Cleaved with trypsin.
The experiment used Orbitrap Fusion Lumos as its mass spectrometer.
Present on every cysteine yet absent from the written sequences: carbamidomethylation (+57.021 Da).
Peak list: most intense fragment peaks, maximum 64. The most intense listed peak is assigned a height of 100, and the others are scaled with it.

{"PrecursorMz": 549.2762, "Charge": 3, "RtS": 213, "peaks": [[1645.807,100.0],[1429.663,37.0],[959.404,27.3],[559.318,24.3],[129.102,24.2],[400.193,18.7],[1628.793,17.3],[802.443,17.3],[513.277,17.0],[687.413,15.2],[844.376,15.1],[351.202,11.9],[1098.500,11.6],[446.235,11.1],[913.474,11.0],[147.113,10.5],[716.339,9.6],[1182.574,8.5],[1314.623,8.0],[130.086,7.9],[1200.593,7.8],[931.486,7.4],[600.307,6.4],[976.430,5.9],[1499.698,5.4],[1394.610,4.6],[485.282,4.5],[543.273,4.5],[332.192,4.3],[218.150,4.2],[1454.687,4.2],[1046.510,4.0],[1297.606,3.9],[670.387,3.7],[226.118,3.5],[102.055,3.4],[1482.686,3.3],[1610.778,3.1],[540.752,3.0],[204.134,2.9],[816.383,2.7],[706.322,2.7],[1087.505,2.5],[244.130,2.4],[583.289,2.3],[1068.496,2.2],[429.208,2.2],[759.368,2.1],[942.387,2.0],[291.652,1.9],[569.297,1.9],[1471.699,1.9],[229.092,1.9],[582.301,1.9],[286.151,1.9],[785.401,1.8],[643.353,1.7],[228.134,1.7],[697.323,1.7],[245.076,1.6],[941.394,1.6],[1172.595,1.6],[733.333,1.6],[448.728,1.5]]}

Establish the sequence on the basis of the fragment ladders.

The precursor at m/z 549.2762 with charge 3+ has a neutral mass of 1644.807 Da.

Starting from water plus a proton (19.018), the y series reads from the C-terminus:
y1 147.113: +128.095 = K
y2 218.150: +71.037 = A
y3 332.192: +114.042 = N
y4 446.235: +114.043 = N
y5 559.318: +113.083 = L/I
y6 687.413: +128.095 = K
y7 802.443: +115.030 = D
y8 931.486: +129.043 = E
y9 1046.510: +115.024 = D
Remaining mass between the last y ion and MH+: 599.30 = an unread stretch

b-ion series, N-terminus onward, starting at 1.007 (a proton):
b2 286.151: +285.144 = a gap, perhaps E + R, or V + W
b3 400.193: +114.042 = N
b4 513.277: +113.084 = L/I
b5 600.307: +87.030 = S
b7 844.376: +244.069 = a gap, perhaps D + E, or M(+15.99) + P
b8 959.404: +115.028 = D
b9 1087.505: +128.101 = K
b10 1200.593: +113.088 = L/I
b11 1314.623: +114.030 = N
b13 1499.698: +185.075 = a gap, perhaps A + N, or G + Q
Mass difference, last b ion to MH+ minus H2O: 128.11 = K

Together the steps give [285.144]NLSDEDKLNNAK, with each open stretch written as its mass. L = Leu or Ile.

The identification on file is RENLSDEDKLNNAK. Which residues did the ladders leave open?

285.144 = RE (calculated 285.144)
Its calculated mass is 1644.807 Da, and the precursor gives 1644.807.

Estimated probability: 99%
Ion assignments:
Imm-E 102.055
y1-H2O 129.102
y1-NH3 130.086
y1 147.113
y2 218.150
internal-NL 228.134
internal-NN 229.092
internal-DK 244.130
internal-DE 245.076
b2 286.151
b5-H2O²⁺ 291.652
y3 332.192
b3 400.193
y4-NH3 429.208
y4 446.235
a4 485.282
b4 513.277
p-H2O³⁺ 543.273
y5 559.318
b5-H2O 582.301
b5 600.307
y6-NH3 670.387
y6 687.413
b6-H2O 697.323
b12-NH3²⁺ 706.322
y7 802.443
a7 816.383
b7 844.376
y8-H2O 913.474
y8 931.486
b8-H2O 941.394
b8-NH3 942.387
b8 959.404
y9 1046.510
b9 1087.505
a10 1172.595
b10-H2O 1182.574
b10 1200.593
b11-NH3 1297.606
b11 1314.623
y13-H2O 1471.699
b13-NH3 1482.686
b13 1499.698
p 1645.807